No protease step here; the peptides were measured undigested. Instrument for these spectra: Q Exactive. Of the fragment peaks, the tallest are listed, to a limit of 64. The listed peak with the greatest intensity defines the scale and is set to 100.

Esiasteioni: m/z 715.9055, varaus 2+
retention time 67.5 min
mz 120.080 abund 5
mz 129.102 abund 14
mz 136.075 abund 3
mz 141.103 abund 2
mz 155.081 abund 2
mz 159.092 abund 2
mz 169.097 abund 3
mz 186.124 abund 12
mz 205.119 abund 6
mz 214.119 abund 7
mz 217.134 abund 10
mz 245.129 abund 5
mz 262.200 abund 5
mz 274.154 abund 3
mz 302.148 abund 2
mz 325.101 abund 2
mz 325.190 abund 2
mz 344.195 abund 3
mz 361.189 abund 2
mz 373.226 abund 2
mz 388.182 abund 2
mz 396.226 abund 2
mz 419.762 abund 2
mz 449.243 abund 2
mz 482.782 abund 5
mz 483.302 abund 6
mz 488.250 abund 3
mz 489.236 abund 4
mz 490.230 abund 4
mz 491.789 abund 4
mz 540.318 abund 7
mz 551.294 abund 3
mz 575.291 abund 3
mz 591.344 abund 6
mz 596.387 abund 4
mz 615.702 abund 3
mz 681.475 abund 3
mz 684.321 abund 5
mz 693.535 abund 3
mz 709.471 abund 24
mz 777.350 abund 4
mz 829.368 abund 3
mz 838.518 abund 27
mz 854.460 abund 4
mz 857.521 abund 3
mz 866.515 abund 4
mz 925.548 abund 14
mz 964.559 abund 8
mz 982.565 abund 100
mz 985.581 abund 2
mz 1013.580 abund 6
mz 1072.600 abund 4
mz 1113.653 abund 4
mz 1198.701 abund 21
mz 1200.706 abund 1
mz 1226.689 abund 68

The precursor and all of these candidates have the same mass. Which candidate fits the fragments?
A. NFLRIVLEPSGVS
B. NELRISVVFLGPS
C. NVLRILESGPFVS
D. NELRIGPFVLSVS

C: NVLRILESGPFVS.

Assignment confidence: 99%
Peak annotations: {"imm(F)": 120.080, "int GP": 155.081, "a2": 186.124, "y2": 205.119, "b2": 214.119, "int PF-CO": 217.134, "int PF": 245.129, "int GPF": 302.148, "int PFV": 344.195, "b7 2+": 419.762, "y4": 449.243, "b9-H2O 2+": 482.782, "b4": 483.302, "y5-H2O": 488.250, "b9 2+": 491.789, "b10 2+": 540.318, "y6-H2O": 575.291, "b5": 596.387, "a6": 681.475, "b6": 709.471, "b7": 838.518, "b8": 925.548, "b9-H2O": 964.559, "b9": 982.565, "a11": 1198.701, "b11": 1226.689}